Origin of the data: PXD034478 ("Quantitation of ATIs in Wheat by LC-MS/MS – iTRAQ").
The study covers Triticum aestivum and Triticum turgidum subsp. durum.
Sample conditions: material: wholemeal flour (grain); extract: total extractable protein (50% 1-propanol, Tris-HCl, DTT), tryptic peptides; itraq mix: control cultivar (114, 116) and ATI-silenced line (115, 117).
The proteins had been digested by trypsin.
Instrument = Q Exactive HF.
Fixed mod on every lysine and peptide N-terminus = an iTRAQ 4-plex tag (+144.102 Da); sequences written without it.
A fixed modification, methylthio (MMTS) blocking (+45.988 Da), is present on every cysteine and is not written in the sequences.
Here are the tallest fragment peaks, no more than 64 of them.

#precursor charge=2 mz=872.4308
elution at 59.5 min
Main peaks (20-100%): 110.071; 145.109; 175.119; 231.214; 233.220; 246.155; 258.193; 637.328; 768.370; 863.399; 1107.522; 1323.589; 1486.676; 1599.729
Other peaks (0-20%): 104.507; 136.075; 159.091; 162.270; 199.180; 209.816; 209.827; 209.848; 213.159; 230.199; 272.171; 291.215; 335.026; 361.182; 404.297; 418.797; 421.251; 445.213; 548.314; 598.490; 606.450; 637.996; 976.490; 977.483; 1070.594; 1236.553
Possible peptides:
1. IYSEMIGNVMTDAR (prob. 99%)
Mods: only the fixed ones
Calculated mass: 1742.8453 Da
Error: +1.0 ppm
Bond coverage: 9 of 13
Order not fixed by the main ion series: G7-T11
Peaks accounted for: {"175.119": "y1", "246.155": "y2", "361.182": "y3", "863.399": "y8", "976.490": "y9", "1107.522": "y10", "1236.553": "y11", "1323.589": "y12", "1486.676": "y13", "258.193": "b1", "421.251": "b2", "637.328": "b4", "768.370": "b5", "230.199": "a1", "136.075": "imm Y", "145.109": "cleaved tag"}